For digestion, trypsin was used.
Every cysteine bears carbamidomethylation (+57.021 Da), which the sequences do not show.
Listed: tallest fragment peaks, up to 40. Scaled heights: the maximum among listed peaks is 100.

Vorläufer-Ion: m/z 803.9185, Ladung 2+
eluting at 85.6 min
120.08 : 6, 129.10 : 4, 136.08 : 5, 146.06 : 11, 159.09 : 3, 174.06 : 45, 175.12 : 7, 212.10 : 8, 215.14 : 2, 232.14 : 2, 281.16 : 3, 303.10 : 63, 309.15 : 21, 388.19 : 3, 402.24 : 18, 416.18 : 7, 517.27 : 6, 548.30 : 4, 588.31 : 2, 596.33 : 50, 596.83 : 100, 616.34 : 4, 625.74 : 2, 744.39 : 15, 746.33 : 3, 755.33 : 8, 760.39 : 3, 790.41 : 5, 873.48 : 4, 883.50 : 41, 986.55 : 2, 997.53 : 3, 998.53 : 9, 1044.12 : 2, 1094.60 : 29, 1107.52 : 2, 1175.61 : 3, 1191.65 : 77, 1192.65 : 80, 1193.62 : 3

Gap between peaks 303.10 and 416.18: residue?
Spacing 113.08 -> leucine or isoleucine (L/I), residue mass 113.08.

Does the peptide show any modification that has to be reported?
Modified: yes (acetylation on the N-terminus).

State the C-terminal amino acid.
Arginine, symbol R.

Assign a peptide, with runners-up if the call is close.
[Acetyl]-MELPPNPGLVDVQR (prob. 99%)

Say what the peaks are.
146.06 is a1; 174.06 is b1; 175.12 is y1; 212.10 is int PN; 303.10 is b2; 309.15 is int PPN; 388.19 is a3; 402.24 is y3; 416.18 is b3; 517.27 is y4; 596.33 is y11++; 616.34 is y5; 883.50 is y8; 1094.60 is y10; 1191.65 is y11; 1192.65 is y11 M+1

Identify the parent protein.
COP9 signalosome complex subunit 5 (SMACR_01901, A0A8S8ZX12), residues 1 to 14.